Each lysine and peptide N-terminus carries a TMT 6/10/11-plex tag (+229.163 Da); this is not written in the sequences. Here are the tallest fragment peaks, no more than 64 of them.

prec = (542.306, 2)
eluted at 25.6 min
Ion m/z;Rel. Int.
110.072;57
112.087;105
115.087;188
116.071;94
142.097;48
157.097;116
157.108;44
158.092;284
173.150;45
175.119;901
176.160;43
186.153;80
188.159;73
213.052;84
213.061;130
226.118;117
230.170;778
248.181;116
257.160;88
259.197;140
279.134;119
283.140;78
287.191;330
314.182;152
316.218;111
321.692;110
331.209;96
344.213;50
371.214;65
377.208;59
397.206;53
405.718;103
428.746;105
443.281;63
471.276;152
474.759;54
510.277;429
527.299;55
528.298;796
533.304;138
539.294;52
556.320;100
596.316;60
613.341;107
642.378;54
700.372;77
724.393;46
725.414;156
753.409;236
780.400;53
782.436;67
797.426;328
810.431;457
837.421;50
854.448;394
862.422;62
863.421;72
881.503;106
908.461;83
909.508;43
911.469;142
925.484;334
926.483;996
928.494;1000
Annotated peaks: y1 +R (175.119) | y3 +GV (331.209) | y5 +PQ (556.320) | y6 +G (613.341) | y7 +S (700.372) | y8 +P (797.426) | b1 +G (287.191) | b3 +PS (471.276) | b4 +G (528.298) | b6 +PQ (753.409) | b7 +G (810.431) | y1-H2O (157.108) | y1-NH3 (158.092) | y2-NH3 (257.160) | y3-NH3 (314.182) | y5-NH3 (539.294) | y6-NH3 (596.316) | y8-NH3 (780.400) | a1 (259.197) | a3 (443.281) | a6 (725.414) | a7 (782.436) | p-H2O^2 (533.304) | int GV (157.097) | int PQ (226.118) | int GPQ (283.140) | imm. R-NH3 (112.087) | whole tag (230.170)
Assignment: GPSGPQGVR, firm, 99%
Modifications: only the fixed ones
Molecular formula: C43[13C]4H79N14[15N]O14
Intensity explained: 52%
Bond coverage: 7 of 8
Neutral mass: 1082.597 Da

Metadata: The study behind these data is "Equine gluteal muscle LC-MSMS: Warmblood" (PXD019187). The specimen is from Equus caballus. The study asks which molecular changes drive myofibrillar myopathy (MFM) in Warmblood horses. Gluteus medius biopsies from 5 MFM and 4 control Warmblood horses were profiled by TMT10 quantitative proteomics alongside a separate mRNA-seq dataset. Snap-frozen gluteal muscle in RIPA buffer; FASP trypsin digest; C18 desalting; TMT10 labelling, pooled; OFFGEL fractionation into 12 fractions; EASY-nLC 1200 C18 nano-LC; Q Exactive HF-X, top 20 HCD. Conditions of this sample: strain: Warmblood; material: gluteus medius muscle; mixed groups: myofibrillar myopathy and control horses in one TMT10 set; extract: RIPA buffer protein extract, tryptic peptides. The peptides come from proteins digested with trypsin.